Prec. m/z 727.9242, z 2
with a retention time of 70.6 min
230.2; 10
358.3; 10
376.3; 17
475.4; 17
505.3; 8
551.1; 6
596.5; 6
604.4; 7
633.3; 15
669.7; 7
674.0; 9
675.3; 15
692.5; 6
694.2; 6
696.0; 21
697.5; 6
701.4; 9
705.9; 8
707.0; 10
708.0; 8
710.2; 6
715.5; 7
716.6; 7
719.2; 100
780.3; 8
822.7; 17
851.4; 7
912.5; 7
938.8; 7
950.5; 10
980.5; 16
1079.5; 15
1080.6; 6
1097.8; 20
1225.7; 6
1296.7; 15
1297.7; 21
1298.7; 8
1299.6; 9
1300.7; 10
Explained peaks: 376.3 (y1+ +K(+229.16)) | 475.4 (y2+ +V) | 604.4 (y3+ +E) | 675.3 (y4+ +A) | 950.5 (y6+ +QF) | 1097.8 (y7+ +F) | 505.3 (b2+ +(+229.16)-QF) | 633.3 (b3+ +Q) | 780.3 (b4+ +F) | 851.4 (b5+ +A) | 980.5 (b6+ +E) | 1079.5 (b7+ +V) | 358.3 (b1+ or y1-H2O+) | 719.2 (parent-H2O++)
Best hit: (+229.16)-QFQFAEVK(+229.16), firm, 99%
PTMs: a TMT 6/10/11-plex tag on the N-terminus and a TMT 6/10/11-plex tag on K8
Mass error: +0.2 ppm
Matched intensity: 53%
Cleavages seen: 7 of 7
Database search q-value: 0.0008
Source protein: Leucine-rich repeat flightless-interacting protein 1 (LRRFIP1, Q32MZ4)
Residues: 231-238
Taxon: Homo sapiens
Observed mass: 1453.834 Da
Cleavage: one end was not made by the enzyme
Order not fixed by the main ion series: none

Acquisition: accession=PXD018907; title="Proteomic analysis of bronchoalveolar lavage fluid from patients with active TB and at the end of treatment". Taxonomy: Homo sapiens. Recorded for this sample: material: bronchoalveolar lavage fluid supernatant; mixed groups: active TB pretreatment and end of treatment in one TMT set; extract: albumin and IgG depleted, C18 StageTip fractionated peptides; fraction: fraction 6. The digesting enzyme was trypsin. Instrument: Orbitrap Fusion Lumos (fragmentation by CID). Fragments were measured at unit resolution, so match them within 0.5 m/z.